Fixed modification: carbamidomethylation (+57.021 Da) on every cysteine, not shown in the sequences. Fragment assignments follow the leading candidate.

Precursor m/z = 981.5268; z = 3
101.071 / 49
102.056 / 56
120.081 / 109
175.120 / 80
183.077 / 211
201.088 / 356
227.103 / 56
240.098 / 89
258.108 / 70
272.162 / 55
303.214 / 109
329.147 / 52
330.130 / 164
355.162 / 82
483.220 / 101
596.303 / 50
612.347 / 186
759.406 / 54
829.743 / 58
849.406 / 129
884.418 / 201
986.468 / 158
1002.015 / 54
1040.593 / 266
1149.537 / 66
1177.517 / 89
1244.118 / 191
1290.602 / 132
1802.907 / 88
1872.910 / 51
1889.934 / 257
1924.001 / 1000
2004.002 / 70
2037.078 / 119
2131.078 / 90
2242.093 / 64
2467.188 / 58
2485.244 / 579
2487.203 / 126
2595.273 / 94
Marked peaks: y1 (175.120) | y2 (303.214) | y5 (612.347) | y6 (759.406) | y9 (1040.593) | y17 (1924.001) | y18 (2037.078) | internal LSA (272.162) | imm Q (101.071) | imm E (102.056) | imm F (120.081)
Candidates:
1. LSFSSLSAILPPFIQGEDPALFPPDKR	90%
Taxon: Trypanosoma brucei | Neutral mass: 2941.559 Da | Order taken from the database: L1-I9, P11-D18, P19-L21, P23-D25

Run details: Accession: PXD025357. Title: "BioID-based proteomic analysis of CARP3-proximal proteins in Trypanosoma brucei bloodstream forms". The sample analysed here came from Trypanosoma brucei. Recorded for this sample: material: cells; time: bloodstream form. Enzyme used for proteolysis: trypsin. Measurements were performed with Q Exactive as the instrument. The software merged each recognised isotope cluster into one peak at charge 1.